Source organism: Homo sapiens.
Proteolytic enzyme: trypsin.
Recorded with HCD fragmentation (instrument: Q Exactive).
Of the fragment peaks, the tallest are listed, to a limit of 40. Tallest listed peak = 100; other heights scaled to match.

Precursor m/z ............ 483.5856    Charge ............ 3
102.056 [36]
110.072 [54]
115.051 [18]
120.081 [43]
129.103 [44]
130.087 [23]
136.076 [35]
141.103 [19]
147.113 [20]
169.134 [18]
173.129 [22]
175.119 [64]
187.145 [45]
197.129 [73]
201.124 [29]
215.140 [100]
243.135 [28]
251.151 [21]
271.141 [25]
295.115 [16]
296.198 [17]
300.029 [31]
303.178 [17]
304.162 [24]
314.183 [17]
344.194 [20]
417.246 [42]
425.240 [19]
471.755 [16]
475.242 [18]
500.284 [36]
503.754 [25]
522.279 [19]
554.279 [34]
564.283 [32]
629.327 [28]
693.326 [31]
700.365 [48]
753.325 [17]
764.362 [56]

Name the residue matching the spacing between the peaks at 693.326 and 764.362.
The gap equals 71.036 and corresponds to alanine (A), which has a residue mass of 71.037.

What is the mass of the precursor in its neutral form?
1447.735 Da, the result of (m/z minus 1.00728) times 3.

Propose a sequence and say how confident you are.
ELVTK(gg)AEM(ox)LER
Estimated probability: 0.99

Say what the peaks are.
  175.119 y1
  304.162 y2
  417.246 y3
  564.283 y4
  693.326 y5
  764.362 y6
  503.754 y7^2
  554.279 y8^2
  243.135 b2
  500.284 y4-CH4SO
  629.327 y5-CH4SO
  700.365 y6-CH4SO
  471.755 y7-CH4SO^2
  522.279 y8-CH4SO^2
  425.240 b4-H2O
  102.056 a1
  215.140 a2